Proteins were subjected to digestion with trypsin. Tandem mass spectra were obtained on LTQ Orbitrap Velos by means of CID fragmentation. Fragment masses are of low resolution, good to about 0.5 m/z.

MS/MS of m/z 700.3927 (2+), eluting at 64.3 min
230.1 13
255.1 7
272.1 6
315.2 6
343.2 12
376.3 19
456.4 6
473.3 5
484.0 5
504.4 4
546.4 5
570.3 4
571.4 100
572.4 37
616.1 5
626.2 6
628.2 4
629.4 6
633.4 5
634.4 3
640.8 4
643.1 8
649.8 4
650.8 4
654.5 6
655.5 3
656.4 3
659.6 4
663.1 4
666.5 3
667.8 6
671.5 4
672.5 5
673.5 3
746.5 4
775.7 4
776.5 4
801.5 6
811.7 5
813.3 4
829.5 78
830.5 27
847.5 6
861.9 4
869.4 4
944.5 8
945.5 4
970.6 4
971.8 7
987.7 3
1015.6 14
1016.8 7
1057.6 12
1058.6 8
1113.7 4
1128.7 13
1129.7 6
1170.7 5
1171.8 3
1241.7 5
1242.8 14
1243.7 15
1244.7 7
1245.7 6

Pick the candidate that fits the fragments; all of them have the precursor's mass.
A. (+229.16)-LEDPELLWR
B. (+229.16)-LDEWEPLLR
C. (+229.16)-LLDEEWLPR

C fits best. Ion types: b and y; matched: 3 for A, 3 for B and 9 for C.

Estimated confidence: 99%
Annotated peaks:
571.4 → y4+ or b3+
829.5 → y6+
830.5 → y6+ M+1
1015.6 → b6+
1128.7 → b7+
1057.6 → y8+
343.2 → b1+
1058.6 → y8+ M+1
944.5 → y7+
1016.8 → b6+ M+1
801.5 → a5+
456.4 → b2+
1129.7 → b7+ M+1
315.2 → a1+
272.1 → y2+
672.5 → a4+
945.5 → y7+ M+1